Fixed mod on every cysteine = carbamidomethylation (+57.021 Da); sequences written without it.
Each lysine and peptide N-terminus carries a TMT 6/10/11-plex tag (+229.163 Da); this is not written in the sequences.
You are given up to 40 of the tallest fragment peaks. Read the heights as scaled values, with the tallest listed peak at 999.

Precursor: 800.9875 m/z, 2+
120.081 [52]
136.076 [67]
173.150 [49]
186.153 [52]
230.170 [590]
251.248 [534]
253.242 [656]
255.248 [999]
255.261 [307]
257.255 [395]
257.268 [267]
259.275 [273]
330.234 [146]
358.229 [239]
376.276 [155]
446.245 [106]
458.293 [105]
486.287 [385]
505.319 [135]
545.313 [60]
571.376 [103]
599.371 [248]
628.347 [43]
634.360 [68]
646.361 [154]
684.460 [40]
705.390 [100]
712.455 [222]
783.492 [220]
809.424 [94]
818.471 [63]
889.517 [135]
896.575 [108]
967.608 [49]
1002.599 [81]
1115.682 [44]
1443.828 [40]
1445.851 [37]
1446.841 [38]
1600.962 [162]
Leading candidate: QQLLALAEEK
Chance of being right: 99%
Modified residues: only the fixed ones
Formula: C66[13C]8H127N15[15N]2O21
Explained intensity: 44%
Bond coverage: 9 of 9
Organism: Cyprinodon variegatus
What each peak is:
* 230.170 = intact tag
* 330.234 = a1
* 358.229 = b1
* 376.276 = y1
* 458.293 = a2
* 486.287 = b2
* 505.319 = y2
* 571.376 = a3
* 599.371 = b3
* 634.360 = y3
* 684.460 = a4
* 705.390 = y4
* 712.455 = b4
* 783.492 = b5
* 889.517 = y6
* 896.575 = b6
* 967.608 = b7
* 1002.599 = y7
* 1115.682 = y8
* 1600.962 = precursor

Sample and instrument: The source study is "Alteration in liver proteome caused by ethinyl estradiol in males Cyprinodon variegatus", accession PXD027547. Sample source (organism): Cyprinodon variegatus. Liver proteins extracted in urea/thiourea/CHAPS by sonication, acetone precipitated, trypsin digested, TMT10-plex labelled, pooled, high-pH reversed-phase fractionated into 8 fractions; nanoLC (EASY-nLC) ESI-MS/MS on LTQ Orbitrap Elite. Sample details: run type: fraction series; material: liver; sex: male; TMT mix: 5 ethinyl estradiol 100 ng/L pools and 5 solvent control (DMSO) pools; time: 7 days exposure. Digest: trypsin. Instrument = LTQ Orbitrap Elite.